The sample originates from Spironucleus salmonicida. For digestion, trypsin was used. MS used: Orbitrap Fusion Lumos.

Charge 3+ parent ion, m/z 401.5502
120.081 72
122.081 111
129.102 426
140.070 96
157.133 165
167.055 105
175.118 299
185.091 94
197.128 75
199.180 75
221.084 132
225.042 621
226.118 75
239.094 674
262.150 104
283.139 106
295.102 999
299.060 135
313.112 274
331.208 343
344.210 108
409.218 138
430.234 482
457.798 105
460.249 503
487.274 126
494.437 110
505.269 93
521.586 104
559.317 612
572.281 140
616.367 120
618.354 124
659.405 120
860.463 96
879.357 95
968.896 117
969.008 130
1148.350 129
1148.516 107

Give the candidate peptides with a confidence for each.
ETLGDKVEGVR
Posterior probability: 99%
Alternative assignments: none close

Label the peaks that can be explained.
ion	m/z
y1 +R	175.12
y3 +GV	331.21
y4 +E	460.25
y5 +V	559.32
y6^2 +K	344.21
y8^2 +GD	430.23

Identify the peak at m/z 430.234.
m/z: 430.234 | Ion: y8^2 | Description: the last 8 residues (GDKVEGVR), charge 2+

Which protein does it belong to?
Heat shock protein 90 (SS50377_11929, V6LTH4), residues 548 to 558.

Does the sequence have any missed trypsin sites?
Yes: after K6 (1 in all).

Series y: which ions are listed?
y1, y3, y4, y5, y6 and y8.